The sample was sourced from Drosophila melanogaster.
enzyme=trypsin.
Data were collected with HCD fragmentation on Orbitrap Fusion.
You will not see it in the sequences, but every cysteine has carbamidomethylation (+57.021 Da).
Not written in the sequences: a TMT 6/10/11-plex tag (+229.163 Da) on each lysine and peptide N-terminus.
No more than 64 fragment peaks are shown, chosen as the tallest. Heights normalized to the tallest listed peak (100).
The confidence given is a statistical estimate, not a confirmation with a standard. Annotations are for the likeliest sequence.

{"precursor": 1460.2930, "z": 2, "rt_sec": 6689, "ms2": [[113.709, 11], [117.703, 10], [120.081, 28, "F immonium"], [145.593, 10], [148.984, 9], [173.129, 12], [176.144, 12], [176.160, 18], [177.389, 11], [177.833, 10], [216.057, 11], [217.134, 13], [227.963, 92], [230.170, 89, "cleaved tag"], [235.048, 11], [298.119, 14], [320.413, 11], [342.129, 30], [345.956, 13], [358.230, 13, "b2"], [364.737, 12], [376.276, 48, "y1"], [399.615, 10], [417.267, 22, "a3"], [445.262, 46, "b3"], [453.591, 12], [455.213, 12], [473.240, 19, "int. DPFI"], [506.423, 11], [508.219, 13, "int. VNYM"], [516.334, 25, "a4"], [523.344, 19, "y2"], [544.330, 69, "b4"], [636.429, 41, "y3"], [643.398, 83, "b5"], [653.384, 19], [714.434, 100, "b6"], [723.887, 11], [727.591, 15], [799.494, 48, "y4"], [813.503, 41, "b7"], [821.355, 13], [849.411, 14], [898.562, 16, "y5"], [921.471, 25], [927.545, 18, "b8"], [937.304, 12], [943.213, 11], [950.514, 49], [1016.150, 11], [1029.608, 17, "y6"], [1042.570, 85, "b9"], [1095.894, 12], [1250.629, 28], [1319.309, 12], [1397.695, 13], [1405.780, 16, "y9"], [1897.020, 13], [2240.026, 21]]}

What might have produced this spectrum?
GASVVAVNDPFIDVNYMVYLFK [secure, 99%]

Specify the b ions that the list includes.
b2, b3, b4, b5, b6, b7, b8 and b9.

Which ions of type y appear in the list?
y1, y2, y3, y4, y5, y6 and y9.